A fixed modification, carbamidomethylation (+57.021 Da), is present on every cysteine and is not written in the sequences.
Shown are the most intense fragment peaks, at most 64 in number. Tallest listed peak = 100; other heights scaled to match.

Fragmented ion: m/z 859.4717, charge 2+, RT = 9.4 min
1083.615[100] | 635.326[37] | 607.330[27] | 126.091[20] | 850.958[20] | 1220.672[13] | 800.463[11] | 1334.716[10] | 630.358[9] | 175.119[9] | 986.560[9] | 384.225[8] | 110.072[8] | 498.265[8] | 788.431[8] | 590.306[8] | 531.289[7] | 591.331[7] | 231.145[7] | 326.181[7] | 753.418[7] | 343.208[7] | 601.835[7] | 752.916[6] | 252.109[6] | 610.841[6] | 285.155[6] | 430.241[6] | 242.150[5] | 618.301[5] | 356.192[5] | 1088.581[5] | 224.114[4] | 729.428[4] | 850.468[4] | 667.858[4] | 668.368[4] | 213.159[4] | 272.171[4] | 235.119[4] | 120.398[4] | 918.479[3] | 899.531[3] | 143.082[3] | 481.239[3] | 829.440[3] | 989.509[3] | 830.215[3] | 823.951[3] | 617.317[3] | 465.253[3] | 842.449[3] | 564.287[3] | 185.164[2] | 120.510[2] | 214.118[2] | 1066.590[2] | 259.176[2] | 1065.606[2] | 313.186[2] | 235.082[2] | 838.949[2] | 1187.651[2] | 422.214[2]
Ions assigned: 175.119 -> y(1) | 343.208 -> y(3) | 430.241 -> y(4) | 531.289 -> y(5) | 630.358 -> y(6) | 729.428 -> y(7) | 800.463 -> y(8) | 899.531 -> y(9) | 986.560 -> y(10) | 1083.615 -> y(11) | 1220.672 -> y(12) | 610.841 -> y(12)++ | 1334.716 -> y(13) | 667.858 -> y(13)++ | 752.916 -> y(14)++ | 788.431 -> y(15)++ | 823.951 -> y(16)++ | 143.082 -> b(2) | 214.118 -> b(3) | 384.225 -> b(4) | 498.265 -> b(5) | 635.326 -> b(6) | 918.479 -> b(9) | 989.509 -> b(10) | 1088.581 -> b(11) | 1187.651 -> b(12) | 326.181 -> y(3)-NH3 | 1065.606 -> y(11)-H2O | 1066.590 -> y(11)-NH3 | 601.835 -> y(12)-H2O++ | 481.239 -> b(5)-NH3 | 617.317 -> b(6)-H2O | 618.301 -> b(6)-NH3 | 607.330 -> a(6) | 850.468 -> precursor-H2O++ | 850.958 -> precursor-NH3++ | 224.114 -> int. NH-CO | 235.119 -> int. HP | 242.150 -> int. AK[+42.0106] | 252.109 -> int. NH | 285.155 -> int. K[+42.0106]N | 313.186 -> int. AAK[+42.0106] | 356.192 -> int. AK[+42.0106]N | 422.214 -> int. K[+42.0106]NH | 110.072 -> imm. H | 126.091 -> imm. K(ac)-NH3 | 753.418 -> y(14)++ iso1
Best hit: AAAK[+42.0106]NHPSVAVVTSPAR 99%
Modified residues: acetylation on K4 | Chemical formula: C74H124N24O23 | Monoisotopic mass: 1716.9271 Da | Share of listed intensity explained: 87% | Bonds covered: 15 of 16 | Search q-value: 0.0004 | Measured neutral mass: 1716.929 Da | Residues the ladder does not order: P15-A16

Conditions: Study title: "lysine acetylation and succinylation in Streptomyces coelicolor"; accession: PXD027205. Origin (species): Streptomyces coelicolor. Conditions of this sample: strain: M145; material: mycelium cells; medium: TSB with 50 mM glucose; time: log phase, 2 days. Protease used: trypsin. Precursors were fragmented using HCD; instrument: Q Exactive HF-X.